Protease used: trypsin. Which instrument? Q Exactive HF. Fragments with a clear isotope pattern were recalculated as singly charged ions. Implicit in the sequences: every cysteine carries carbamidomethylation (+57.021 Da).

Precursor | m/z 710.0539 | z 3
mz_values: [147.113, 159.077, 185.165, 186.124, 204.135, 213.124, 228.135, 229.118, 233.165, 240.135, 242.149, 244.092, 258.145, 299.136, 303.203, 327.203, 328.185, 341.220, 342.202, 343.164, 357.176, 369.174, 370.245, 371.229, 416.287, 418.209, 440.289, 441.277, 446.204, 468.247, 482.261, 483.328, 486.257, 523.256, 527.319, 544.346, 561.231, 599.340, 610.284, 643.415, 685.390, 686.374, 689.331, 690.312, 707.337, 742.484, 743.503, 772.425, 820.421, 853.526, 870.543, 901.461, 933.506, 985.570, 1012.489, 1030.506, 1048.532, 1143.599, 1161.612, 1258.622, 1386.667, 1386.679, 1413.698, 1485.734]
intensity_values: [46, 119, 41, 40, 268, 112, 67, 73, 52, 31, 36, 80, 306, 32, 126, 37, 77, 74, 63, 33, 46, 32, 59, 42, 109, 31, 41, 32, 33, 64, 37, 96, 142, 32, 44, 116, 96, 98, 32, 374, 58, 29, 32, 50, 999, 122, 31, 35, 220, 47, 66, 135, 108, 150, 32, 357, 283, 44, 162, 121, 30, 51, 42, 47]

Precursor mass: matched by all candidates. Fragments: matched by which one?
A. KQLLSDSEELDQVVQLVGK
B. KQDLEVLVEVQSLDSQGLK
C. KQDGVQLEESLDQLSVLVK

Pick A, KQLLSDSEELDQVVQLVGK.

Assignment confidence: 99%
Peak annotations:
m/z 147.113: y(1)
m/z 204.135: y(2)
m/z 303.203: y(3)
m/z 416.287: y(4)
m/z 544.346: y(5)
m/z 643.415: y(6)
m/z 742.484: y(7)
m/z 870.543: y(8)
m/z 985.570: y(9)
m/z 370.245: b(3)
m/z 483.328: b(4)
m/z 685.390: b(6)
m/z 772.425: b(7)
m/z 901.461: b(8)
m/z 1030.506: b(9)
m/z 1143.599: b(10)
m/z 1258.622: b(11)
m/z 1386.679: b(12)
m/z 1485.734: b(13)
m/z 186.124: y(2)-H2O
m/z 527.319: y(5)-NH3
m/z 240.135: b(2)-NH3
m/z 233.165: b(4)-H2O²⁺
m/z 1012.489: b(9)-H2O
m/z 327.203: internal-QVV
m/z 341.220: internal-VQL
m/z 343.164: internal-DQV
m/z 357.176: internal-LDQ
m/z 440.289: internal-VVQL